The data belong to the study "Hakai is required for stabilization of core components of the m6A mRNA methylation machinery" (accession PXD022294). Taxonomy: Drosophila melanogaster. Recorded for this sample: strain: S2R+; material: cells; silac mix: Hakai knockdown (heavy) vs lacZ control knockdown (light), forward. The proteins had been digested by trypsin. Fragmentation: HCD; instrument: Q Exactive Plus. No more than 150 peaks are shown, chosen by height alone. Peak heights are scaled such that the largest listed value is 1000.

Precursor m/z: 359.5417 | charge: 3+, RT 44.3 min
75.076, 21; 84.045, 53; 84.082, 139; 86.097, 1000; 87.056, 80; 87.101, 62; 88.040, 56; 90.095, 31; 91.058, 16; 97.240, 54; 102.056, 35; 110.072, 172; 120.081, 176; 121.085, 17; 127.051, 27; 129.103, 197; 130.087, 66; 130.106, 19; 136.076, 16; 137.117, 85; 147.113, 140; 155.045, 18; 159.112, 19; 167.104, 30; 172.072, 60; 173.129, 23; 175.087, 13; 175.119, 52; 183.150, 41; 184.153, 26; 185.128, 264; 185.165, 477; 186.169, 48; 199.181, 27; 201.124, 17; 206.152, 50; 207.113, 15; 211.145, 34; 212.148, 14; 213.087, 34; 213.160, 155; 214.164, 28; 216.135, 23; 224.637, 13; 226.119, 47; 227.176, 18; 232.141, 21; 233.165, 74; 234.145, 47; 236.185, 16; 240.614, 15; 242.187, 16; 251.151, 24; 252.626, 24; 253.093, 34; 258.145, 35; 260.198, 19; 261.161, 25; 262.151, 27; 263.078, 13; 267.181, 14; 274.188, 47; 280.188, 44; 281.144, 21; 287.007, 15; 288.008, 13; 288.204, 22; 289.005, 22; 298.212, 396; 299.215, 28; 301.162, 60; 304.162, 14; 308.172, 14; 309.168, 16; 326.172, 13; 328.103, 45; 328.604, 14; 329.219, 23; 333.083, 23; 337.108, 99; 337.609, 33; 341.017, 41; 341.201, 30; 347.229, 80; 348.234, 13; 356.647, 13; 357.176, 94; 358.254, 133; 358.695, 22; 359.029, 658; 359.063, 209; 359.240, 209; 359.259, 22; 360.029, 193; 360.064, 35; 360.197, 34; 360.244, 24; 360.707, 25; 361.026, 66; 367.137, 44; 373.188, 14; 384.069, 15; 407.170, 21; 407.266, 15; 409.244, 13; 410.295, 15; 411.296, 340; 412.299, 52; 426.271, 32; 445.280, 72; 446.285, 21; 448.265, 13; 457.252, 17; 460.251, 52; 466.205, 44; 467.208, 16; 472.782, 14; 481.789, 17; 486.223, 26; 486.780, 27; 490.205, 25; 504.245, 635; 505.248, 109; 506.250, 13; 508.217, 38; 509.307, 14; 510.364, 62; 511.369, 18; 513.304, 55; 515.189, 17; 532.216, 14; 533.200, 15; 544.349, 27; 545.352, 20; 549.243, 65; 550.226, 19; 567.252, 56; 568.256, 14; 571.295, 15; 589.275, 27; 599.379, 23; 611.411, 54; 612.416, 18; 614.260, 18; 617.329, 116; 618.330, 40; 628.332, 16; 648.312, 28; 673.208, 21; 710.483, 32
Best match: NDHVTVILR[Label:13C(6)15N(4)]
Confidence in the match: very strong, 99%
Chemical formula: C40[13C]6H79N11[15N]4O14; Calculated monoisotopic mass: 1075.6014 Da; Precursor error: +1.8 ppm; Share of listed intensity explained: 32%; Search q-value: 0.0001
Peak assignments: 86.10 -> imm. L/I; 298.21 -> y2+; 411.30 -> y3+; 185.13 -> y1+; 110.07 -> imm. H; 87.06 -> a1+; 347.23 -> y6-NH3++; 549.24 -> b5-H2O+; 510.36 -> y4+; 87.10 -> imm. L/I iso1; 567.25 -> b5+; 88.04 -> imm. D; 611.41 -> y5+; 412.30 -> y3+ iso1; 206.15 -> y3++; 466.21 -> b4+; 367.14 -> b3+; 710.48 -> y6+; 299.22 -> y2+ iso1; 648.31 -> b6-H2O+; 550.23 -> b5-NH3+; 511.37 -> y4+ iso1; 612.42 -> y5+ iso1; 481.79 -> y8++; 467.21 -> b4+ iso1; 568.26 -> b5+ iso1; 472.78 -> y8-H2O++